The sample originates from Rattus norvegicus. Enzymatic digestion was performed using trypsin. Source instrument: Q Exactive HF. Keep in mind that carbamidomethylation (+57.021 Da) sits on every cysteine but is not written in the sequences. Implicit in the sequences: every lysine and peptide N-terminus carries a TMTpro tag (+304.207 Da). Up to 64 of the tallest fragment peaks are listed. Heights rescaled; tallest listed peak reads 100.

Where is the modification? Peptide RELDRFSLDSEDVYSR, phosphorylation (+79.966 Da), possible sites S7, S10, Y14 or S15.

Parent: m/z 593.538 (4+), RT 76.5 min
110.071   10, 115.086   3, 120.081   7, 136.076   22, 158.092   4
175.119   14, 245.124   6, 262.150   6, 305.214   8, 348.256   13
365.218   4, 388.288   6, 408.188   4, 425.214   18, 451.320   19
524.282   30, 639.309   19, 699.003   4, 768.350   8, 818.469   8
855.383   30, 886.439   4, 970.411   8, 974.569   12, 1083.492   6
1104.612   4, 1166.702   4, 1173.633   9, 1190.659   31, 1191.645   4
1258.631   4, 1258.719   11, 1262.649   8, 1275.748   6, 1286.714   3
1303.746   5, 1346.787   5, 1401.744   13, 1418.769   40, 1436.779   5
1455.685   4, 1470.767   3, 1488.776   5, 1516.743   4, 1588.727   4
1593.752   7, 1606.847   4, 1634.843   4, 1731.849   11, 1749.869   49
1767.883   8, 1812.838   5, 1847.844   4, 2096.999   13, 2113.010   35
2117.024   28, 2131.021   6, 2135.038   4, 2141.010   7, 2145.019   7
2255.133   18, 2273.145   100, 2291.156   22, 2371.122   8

S7, not S10, is consistent with y7 at 855.383, y8 at 970.411 and y9 at 1083.492. The signal assigned to y4 at 524.282, y5 at 639.309 and y7 at 855.383 is compatible with S7 and not with Y14. Ion evidence (y4 at 524.282, y5 at 639.309 and y7 at 855.383) fits S7, not S15. The peptide is RELDRFS(ph)LDSEDVYSR, with the modification on S7.

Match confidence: 0.99
Assignments:
120.081	imm. F
136.076	imm. Y
158.092	y1-NH3
175.119	y1
245.124	y2-NH3
262.150	y2
305.214	tag ion
408.188	y3-NH3
425.214	y3
524.282	y4
639.309	y5
768.350	y6
818.469	b4
855.383	y7
970.411	y8
974.569	b5
1083.492	y9
1104.612	b6-NH3
1190.659	b7-H3PO4
1303.746	b8-H3PO4
1418.769	b9-H3PO4
1455.685	y12-H3PO4
1516.743	b9
1634.843	b11-H3PO4
1749.869	b12-H3PO4
1812.838	y15-H3PO4
1847.844	b12
2371.122	precursor